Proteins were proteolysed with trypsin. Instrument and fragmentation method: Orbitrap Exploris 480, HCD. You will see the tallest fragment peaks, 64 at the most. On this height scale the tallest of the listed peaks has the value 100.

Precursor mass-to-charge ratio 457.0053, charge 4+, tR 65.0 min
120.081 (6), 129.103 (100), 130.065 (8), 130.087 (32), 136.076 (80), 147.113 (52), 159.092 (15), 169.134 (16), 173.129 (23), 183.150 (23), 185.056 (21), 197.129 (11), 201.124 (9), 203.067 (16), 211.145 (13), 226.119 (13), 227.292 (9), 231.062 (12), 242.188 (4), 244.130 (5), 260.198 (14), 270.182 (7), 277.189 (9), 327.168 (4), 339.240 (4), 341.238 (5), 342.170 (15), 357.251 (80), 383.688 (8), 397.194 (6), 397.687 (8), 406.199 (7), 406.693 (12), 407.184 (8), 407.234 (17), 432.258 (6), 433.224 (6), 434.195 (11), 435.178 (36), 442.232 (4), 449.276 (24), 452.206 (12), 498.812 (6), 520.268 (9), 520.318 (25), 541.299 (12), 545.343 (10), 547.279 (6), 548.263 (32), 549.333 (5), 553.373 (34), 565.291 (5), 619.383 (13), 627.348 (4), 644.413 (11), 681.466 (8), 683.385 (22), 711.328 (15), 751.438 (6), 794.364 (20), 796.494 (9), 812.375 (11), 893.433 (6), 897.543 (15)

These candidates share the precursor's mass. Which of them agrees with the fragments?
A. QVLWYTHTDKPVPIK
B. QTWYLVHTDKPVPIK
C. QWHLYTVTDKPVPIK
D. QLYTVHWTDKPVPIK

C, which is QWHLYTVTDKPVPIK.

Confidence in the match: 0.99
Assigned peaks: {"y1": 147.113, "y2": 260.198, "y3": 357.251, "y5": 553.373, "y5²⁺": 277.189, "y6": 681.466, "y6²⁺": 341.238, "y7": 796.494, "y8": 897.543, "y8²⁺": 449.276, "y9²⁺": 498.812, "y10²⁺": 549.333, "b3": 452.206, "b4": 565.291, "y1-H2O": 129.103, "y1-NH3": 130.087, "y2-H2O": 242.188, "y3-H2O": 339.240, "b3-H2O": 434.195, "b3-NH3": 435.178, "b4-H2O": 547.279, "b4-NH3": 548.263, "b5-NH3": 711.328, "b6-NH3": 812.375, "b6-H2O²⁺": 406.199, "b6-NH3²⁺": 406.693, "internal-PV-CO": 169.134, "internal-TV-CO": 173.129, "internal-PI-CO": 183.150, "internal-PV": 197.129, "internal-TV": 201.124, "internal-PI": 211.145, "internal-DK": 244.130, "internal-TDKP": 442.232, "immonium Y": 136.076, "immonium W": 159.092}